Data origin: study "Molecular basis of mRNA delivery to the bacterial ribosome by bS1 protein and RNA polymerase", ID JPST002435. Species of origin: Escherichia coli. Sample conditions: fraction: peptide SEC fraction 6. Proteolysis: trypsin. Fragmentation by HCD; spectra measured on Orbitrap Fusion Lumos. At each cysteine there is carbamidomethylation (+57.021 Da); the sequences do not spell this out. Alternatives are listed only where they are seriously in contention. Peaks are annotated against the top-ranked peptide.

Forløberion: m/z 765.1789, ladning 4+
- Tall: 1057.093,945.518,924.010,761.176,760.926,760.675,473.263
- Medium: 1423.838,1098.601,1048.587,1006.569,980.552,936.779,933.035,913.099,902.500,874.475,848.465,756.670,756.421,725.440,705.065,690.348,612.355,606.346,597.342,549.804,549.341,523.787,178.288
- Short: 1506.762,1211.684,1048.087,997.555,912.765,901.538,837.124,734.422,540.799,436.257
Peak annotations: 436.257 [y4], 549.341 [y5 +I], 734.422 [y7 +NA], 848.465 [y8 +N], 945.518 [y9 +P], 473.263 [y9^2], 523.787 [y10^2 +T], 1506.762 [y14], 874.475 [y16^2 +IK], 924.010 [y17^2 +V], 980.552 [y18^2 +I], 612.355 [b6], 725.440 [b7 +L], 997.555 [b10 +TGN], 1098.601 [b11 +T], 549.804 [b11^2], 1211.684 [b12 +I], 606.346 [b12^2], 1423.838 [b14 +VI], 933.035 [b18^2], 1006.569 [b19^2 +F], 1057.093 [b20^2 +T], 705.065 [b20^3], 837.124 [b24^3], 540.799 [b11-H2O^2], 597.342 [b12-H2O^2], 1048.087 [b20-H2O^2], 1048.587 [b20-NH3^2], 760.675 [prec-H2O^4], 760.926 [prec-NH3^4], 761.176 [prec-NH3^4+i]
Putative IDs: {"KMAPALLTGNTIVIKPSEFTPNNAIAFAK": 0.99}
Mods: none; Monoisotopic mass: 3056.6733 Da; Intensity explained: 87%; Source protein: Lactaldehyde dehydrogenase (aldA, P25553); Position in protein: 162-190